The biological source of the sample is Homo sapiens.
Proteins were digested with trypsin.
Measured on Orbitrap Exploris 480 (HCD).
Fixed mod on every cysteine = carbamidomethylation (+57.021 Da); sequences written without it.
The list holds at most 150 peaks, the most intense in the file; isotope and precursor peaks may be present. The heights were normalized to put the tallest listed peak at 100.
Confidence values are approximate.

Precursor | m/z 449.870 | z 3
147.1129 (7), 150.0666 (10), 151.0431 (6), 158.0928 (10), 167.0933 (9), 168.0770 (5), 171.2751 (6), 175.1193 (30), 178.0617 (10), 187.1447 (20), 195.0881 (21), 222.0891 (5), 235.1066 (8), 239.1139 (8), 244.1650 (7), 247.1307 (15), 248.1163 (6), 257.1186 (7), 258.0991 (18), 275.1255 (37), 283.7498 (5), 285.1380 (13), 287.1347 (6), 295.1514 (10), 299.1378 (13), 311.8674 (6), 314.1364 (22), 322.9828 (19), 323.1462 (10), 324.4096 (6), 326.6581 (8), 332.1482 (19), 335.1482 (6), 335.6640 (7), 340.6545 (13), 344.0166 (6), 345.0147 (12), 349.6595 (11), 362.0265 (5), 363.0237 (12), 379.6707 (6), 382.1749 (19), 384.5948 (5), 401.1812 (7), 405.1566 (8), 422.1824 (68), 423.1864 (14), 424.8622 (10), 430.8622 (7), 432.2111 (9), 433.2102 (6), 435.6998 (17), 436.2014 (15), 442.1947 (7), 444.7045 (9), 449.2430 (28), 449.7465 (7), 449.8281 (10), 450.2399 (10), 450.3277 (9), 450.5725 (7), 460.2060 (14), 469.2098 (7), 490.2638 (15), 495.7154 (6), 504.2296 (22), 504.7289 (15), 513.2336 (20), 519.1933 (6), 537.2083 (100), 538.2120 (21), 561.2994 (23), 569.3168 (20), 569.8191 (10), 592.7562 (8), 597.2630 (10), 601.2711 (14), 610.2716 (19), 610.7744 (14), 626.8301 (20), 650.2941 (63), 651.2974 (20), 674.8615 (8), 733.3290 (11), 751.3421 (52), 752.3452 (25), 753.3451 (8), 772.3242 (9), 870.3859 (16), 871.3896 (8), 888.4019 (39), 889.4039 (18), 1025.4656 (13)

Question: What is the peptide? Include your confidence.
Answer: GAGHHHTLDSCR
Posterior probability: 99%
Runners-up: none close

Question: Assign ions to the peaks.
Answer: y4+ = 537.21, y3+ = 422.18, y5+ = 650.29, y6+ = 751.34, y7+ = 888.40, int. HH = 275.13, y1+ = 175.12, y6+ isotope = 752.35, y8-H2O++ = 504.23, y4+ isotope = 538.21, int. GH = 195.09, y5+ isotope = 651.30, y8++ = 513.23, y10++ = 610.27, int. GHH = 332.15, y7+ isotope = 889.40, y7-H2O++ = 435.70, y7-H2O+ = 870.39, int. HH-CO = 247.13, y7-H2O++ isotope = 436.20, y8-H2O++ isotope = 504.73, b5+ = 460.21, y10++ isotope = 610.77, y3+ isotope = 423.19, y10-H2O++ = 601.27, b6++ = 299.14, b7-H2O++ = 340.65, y8+ = 1025.47, b7++ = 349.66, y6-H2O+ = 733.33, a3+ = 158.09, b4+ = 323.15, b6+ = 597.26, a4+ = 295.15, int. GH-CO = 167.09, y7++ = 444.70, a5+ = 432.21, y7-H2O+ isotope = 871.39, y6+ 2nd isotope = 753.35, int. HT = 239.11, y3-NH3+ = 405.16, y11+++ = 430.86, int. GHHH = 469.21, b5-H2O+ = 442.19, y2+ = 335.15, y4-H2O+ = 519.19, y2++ = 168.08